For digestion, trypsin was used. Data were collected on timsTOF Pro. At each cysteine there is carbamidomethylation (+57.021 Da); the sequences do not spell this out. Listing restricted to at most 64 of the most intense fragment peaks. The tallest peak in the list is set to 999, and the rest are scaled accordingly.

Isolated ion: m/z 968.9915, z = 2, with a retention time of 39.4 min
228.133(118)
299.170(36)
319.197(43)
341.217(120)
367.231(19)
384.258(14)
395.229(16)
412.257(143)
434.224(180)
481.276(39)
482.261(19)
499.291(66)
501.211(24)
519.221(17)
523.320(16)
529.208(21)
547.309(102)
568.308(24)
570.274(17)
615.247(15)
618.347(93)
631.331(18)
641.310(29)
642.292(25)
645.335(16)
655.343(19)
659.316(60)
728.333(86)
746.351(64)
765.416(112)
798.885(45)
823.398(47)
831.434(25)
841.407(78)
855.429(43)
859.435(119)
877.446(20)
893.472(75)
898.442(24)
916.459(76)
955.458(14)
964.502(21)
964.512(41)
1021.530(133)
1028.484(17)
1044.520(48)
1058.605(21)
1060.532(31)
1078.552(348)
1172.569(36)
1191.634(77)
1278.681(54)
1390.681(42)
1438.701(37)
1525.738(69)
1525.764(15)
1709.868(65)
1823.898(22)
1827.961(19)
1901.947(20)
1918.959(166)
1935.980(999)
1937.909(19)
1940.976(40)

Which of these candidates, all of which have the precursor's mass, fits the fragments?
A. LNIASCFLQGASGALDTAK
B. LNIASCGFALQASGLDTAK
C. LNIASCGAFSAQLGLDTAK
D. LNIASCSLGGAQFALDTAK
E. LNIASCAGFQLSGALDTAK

D, i.e. LNIASCSLGGAQFALDTAK. Matched b and y ions by option: 17 for A, 16 for B, 16 for C, 28 for D and 17 for E.

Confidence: near certain
Assigned peaks: 228.133 -> b2; 299.170 -> int(NIA); 319.197 -> y3; 341.217 -> b3; 384.258 -> a4; 395.229 -> b4-NH3; 412.257 -> b4; 434.224 -> y4; 481.276 -> b5-H2O; 482.261 -> b5-NH3; 499.291 -> b5; 547.309 -> y5; 618.347 -> y6; 631.331 -> y13-NH3²⁺; 641.310 -> b6-H2O; 642.292 -> b6-NH3; 659.316 -> b6; 728.333 -> b7-H2O; 746.351 -> b7; 765.416 -> y7; 798.885 -> y16²⁺; 855.429 -> y17²⁺; 859.435 -> b8; 893.472 -> y8; 898.442 -> b9-H2O; 916.459 -> b9; 955.458 -> b10-H2O; 964.512 -> y9; 1021.530 -> y10; 1044.520 -> b11; 1060.532 -> y11-H2O; 1078.552 -> y11; 1172.569 -> b12; 1191.634 -> y12; 1278.681 -> y13; 1390.681 -> b14; 1438.701 -> y14; 1525.738 -> y15; 1709.868 -> y17; 1823.898 -> y18